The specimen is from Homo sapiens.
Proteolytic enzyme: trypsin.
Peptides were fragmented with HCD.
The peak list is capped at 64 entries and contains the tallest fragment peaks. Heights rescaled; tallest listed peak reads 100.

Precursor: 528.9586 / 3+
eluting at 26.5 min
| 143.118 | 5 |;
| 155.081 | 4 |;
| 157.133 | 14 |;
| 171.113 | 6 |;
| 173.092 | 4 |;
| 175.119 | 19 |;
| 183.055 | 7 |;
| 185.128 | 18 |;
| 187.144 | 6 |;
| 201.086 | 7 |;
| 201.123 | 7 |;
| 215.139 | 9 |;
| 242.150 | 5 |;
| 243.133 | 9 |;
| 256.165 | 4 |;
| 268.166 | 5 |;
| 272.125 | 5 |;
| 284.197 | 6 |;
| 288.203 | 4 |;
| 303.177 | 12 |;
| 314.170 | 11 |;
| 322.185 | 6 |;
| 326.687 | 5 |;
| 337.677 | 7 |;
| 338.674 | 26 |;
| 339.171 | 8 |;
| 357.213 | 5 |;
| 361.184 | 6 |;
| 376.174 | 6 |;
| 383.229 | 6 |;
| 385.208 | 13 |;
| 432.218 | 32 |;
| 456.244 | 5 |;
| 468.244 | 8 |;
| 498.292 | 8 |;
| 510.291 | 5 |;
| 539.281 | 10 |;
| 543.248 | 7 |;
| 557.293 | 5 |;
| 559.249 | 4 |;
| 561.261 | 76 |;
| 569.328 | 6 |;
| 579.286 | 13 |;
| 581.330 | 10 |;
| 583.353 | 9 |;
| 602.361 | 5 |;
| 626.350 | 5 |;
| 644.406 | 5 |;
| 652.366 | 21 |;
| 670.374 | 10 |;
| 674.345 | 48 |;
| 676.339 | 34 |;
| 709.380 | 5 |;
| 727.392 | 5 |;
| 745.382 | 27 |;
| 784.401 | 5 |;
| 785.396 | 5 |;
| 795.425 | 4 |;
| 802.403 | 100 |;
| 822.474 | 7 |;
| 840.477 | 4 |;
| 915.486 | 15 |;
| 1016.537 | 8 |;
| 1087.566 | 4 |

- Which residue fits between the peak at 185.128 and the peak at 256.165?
  The spacing comes out at 71.037. That corresponds to alanine (A), residue mass 71.037.

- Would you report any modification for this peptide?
  Yes; deamidation on Q13.

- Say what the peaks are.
  802.403 y7
561.261 y4
674.345 y5
432.218 y3
745.382 y6
652.366 b7-H2O
175.119 y1
185.128 b2
915.486 y8
157.133 a2
385.208 b4
303.177 y2
314.170 AEL internal
670.374 b7
215.139 TL internal
243.133 EL internal
1016.537 y9
498.292 b5
543.248 y4-H2O
822.474 b9-H2O
337.677 y5++
201.086 AE internal
187.144 TL-CO internal
171.113 LG internal
569.328 b6
242.150 LGA internal
272.125 AAE internal
357.213 a4
143.118 LG-CO internal
1087.566 y10
155.081 AT-H2O internal
840.477 b9
173.092 AT internal
256.165 b3

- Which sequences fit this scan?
  1. LAAELATLGALEQ[+0.9840]QR | highly likely

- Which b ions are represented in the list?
  b2, b3, b4, b5, b6, b7 and b9.